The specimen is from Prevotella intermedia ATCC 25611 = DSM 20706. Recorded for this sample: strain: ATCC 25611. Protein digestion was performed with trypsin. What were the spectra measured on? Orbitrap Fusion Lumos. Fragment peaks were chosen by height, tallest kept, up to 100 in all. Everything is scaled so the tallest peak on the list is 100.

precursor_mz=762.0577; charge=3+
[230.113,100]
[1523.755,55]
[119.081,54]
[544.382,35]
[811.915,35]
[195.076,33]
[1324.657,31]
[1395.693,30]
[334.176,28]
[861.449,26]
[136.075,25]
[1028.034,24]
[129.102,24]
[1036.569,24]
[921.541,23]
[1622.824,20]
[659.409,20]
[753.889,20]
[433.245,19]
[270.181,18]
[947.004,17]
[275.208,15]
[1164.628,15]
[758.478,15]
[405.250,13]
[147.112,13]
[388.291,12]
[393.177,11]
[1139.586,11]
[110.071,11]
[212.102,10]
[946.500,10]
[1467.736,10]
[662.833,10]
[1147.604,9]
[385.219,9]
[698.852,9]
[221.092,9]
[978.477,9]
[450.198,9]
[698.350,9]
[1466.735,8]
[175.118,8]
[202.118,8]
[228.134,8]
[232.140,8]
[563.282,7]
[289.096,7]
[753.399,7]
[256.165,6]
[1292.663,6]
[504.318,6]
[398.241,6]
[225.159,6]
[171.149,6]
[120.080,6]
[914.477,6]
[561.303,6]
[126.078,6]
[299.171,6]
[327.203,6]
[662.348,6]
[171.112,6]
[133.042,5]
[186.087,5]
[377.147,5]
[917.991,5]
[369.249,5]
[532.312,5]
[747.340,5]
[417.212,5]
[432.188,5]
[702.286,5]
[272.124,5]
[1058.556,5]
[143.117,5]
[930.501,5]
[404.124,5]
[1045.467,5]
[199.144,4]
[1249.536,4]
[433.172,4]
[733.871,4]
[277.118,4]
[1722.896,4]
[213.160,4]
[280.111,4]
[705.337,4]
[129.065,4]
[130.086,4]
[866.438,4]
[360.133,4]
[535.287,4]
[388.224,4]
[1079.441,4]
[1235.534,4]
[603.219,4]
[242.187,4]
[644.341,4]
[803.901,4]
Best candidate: TQYGIVVGAAC(+57.02)QDYVDGVIKK
Estimated probability: 99%
Other contenders: none
Formula: C101H162N26O32S
Theoretical neutral mass: 2283.1569 Da
Intensity explained: 73%
Cleavages seen: 18 of 20
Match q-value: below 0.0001
Measured neutral mass: 2283.151 Da
Order not fixed by the main ion series: T1-Q2, G17-V18
Assignments: 129.065 (GA internal) | 129.102 (y_1-18) | 130.086 (y_1-17) | 133.042 (immonium C(cam)) | 136.075 (immonium Y) | 143.117 (GI-28 internal) | 147.112 (y_1) | 171.112 (GI internal) | 171.149 (VV-28 internal) | 199.144 (VV internal) | 202.118 (a_2) | 212.102 (b_2-18) | 213.160 (IV internal) | 221.092 (YG internal) | 228.134 (VGA internal) | 230.113 (b_2) | 242.187 (IK internal) | 256.165 (VVG internal) | 270.181 (GIV internal) | 272.124 (VDG internal) | 275.208 (y_2) | 289.096 (C(+57.02)Q internal) | 299.171 (VGAA internal) | 327.203 (VVGA internal) | 334.176 (YGI internal) | 360.133 (AC(+57.02)Q internal) | 369.249 (GIVV internal) | 388.291 (y_3) | 393.177 (b_3) | 404.124 (C(+57.02)QD internal) | 432.188 (b_4-18) | 433.172 (b_4-17) | 433.245 (YGIV internal) | 450.198 (b_4) | 535.287 (a_5) | 544.382 (y_5) | 563.282 (b_5) | 644.341 (b_6-18) | 659.409 (y_6) | 662.348 (b_6) | 662.833 (y_11(2+)) | 698.350 (y_12(2+)) | 698.852 (y_12(2+) isotope) | 733.871 (y_13(2+)) | 758.478 (y_7) | 811.915 (y_15(2+)) | 861.449 (y_16(2+)) | 917.991 (y_17(2+)) | 921.541 (y_8) | 946.500 (y_18(2+)) | 947.004 (y_18(2+) isotope) | 1028.034 (y_19(2+)) | 1036.569 (y_9) | 1147.604 (y_10-17) | 1164.628 (y_10) | 1324.657 (y_11) | 1395.693 (y_12) | 1466.735 (y_13) | 1467.736 (y_13 isotope) | 1523.755 (y_14) | 1622.824 (y_15)